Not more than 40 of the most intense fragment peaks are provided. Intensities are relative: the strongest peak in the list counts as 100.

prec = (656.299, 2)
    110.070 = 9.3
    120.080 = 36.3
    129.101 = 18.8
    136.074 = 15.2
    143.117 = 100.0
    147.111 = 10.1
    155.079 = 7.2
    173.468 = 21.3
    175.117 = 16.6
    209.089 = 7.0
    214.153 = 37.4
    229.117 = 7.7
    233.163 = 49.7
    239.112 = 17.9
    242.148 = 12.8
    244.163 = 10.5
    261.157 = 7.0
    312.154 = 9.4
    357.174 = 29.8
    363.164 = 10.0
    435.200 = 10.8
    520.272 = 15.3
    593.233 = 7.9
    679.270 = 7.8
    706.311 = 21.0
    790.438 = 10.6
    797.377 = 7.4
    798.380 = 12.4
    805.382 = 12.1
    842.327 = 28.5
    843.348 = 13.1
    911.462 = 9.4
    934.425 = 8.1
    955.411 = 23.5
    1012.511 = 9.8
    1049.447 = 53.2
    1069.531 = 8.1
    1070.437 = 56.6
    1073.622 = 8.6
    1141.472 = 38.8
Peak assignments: [(143.12, "a1"), (1070.44, "y8"), (1141.47, "y9"), (214.15, "a2"), (357.17, "b3"), (842.33, "y6"), (955.41, "y7"), (175.12, "y1"), (136.07, "imm. Y"), (242.15, "b2"), (435.20, "y3"), (679.27, "y5"), (229.12, "DL internal")]
Best candidate: (cam)-IADLYEDEMR
Assignment confidence: likely, 70%
Measured neutral mass: 1310.583 Da

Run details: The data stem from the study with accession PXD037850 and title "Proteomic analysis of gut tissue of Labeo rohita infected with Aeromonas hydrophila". The sample is from Labeo rohita. Sample details: material: intestine tissue; treatment: vehicle (PBS injection); time: 48 hours post infection. The digesting enzyme was trypsin. Instrument = Orbitrap Fusion; fragmentation = HCD.